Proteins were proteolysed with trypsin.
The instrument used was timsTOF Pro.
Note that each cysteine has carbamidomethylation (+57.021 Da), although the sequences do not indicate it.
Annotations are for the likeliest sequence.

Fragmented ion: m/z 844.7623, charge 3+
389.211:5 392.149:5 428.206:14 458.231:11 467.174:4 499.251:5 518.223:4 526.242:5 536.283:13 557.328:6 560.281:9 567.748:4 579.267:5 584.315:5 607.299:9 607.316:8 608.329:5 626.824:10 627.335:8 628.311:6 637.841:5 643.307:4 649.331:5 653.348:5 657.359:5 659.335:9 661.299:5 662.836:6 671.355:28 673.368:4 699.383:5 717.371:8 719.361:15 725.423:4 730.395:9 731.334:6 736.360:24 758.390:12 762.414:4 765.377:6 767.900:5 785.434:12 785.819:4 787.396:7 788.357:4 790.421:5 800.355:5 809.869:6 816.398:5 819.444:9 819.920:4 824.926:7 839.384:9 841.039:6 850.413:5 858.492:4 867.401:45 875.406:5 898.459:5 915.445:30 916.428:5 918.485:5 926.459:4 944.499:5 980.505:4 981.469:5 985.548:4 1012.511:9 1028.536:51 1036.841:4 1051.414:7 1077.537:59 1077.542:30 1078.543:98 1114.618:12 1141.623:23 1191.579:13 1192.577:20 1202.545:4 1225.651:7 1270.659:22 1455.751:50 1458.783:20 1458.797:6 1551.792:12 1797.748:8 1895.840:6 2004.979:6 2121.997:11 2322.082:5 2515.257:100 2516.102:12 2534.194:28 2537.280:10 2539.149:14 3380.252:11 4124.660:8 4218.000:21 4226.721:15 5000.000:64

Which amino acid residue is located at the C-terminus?
Lysine (K).

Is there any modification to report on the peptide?
No reportable modification.

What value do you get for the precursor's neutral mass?
With 1.00728 as the proton mass, (m/z − 1.00728) × 3 = 2531.265 Da.

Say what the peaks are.
389.211 (y4), 458.231 (b8²⁺), 499.251 (internal-IEQQ), 536.283 (y5), 607.316 (y6), 626.824 (b11-H2O²⁺), 659.335 (b6), 662.836 (b12-NH3²⁺), 671.355 (b12²⁺), 719.361 (b13-H2O²⁺), 736.360 (y7), 767.900 (b14-H2O²⁺), 787.396 (b7), 824.926 (b15-NH3²⁺), 867.401 (y8), 915.445 (b8), 1028.536 (b9), 1077.542 (y10), 1141.623 (b10), 1191.579 (y11), 1270.659 (b11), 1455.751 (b13)

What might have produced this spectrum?
1. KNSSIEQQILEANPIMEAFGNAK	very strong